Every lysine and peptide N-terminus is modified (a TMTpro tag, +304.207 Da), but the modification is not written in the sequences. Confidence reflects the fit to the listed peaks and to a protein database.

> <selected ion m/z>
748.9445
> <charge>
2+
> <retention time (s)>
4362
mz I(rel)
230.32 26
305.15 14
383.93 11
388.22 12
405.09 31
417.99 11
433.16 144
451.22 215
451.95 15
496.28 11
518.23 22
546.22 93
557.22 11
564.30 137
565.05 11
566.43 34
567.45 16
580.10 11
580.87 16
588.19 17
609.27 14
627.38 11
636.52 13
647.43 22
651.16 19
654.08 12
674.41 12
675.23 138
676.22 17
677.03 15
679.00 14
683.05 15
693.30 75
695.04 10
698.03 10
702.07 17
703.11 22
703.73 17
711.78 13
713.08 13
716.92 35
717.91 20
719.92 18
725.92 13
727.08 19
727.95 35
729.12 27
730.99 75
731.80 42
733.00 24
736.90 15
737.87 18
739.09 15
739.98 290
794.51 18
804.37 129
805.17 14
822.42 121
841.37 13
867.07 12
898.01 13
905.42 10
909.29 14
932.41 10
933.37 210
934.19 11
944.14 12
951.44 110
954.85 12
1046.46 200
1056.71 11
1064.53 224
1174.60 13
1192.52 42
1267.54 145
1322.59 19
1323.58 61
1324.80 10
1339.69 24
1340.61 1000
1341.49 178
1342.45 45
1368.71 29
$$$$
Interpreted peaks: y1 +K (451.22), y2 +I (564.30), y3 +E (693.30), y4 +E (822.42), y5 +E (951.44), y6 +L (1064.53), b1 +Q (433.16), b2 +L (546.22), b3 +E (675.23), b4 +E (804.37), b5 +E (933.37), b6 +I (1046.46), a1 (405.09), a2 (518.23), a3 (647.43), prec-H2O++ (739.98), b3 isotope (676.22), b5 isotope (934.19)
Assignment: QLEEEIK
Match probability: 0.90
Lower-ranked matches: QIEEEIK 0.05
Mods: only the fixed ones | Monoisotopic mass: 1495.8743 Da | Precursor mass error: +0.1 ppm | Explained intensity: 47% | Bond coverage: 6 of 6 | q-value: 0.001 | Measured neutral mass: 1495.874 Da | Order taken from the database: none

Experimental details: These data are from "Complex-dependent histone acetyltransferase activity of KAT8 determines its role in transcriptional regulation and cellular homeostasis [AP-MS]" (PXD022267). Material from Homo sapiens was analysed. The sample: strain: THP-1; material: cells, anti-FLAG immunoprecipitate; treatment: anti-FLAG pull-down; mixed bait: parental, FLAG-KANSL2, FLAG-KANSL3, FLAG-KAT8. Proteins were subjected to digestion with trypsin. The measurements used Orbitrap Fusion Lumos as the mass spectrometer and CID for fragmentation. Fragment masses are of low resolution, good to about 0.5 m/z.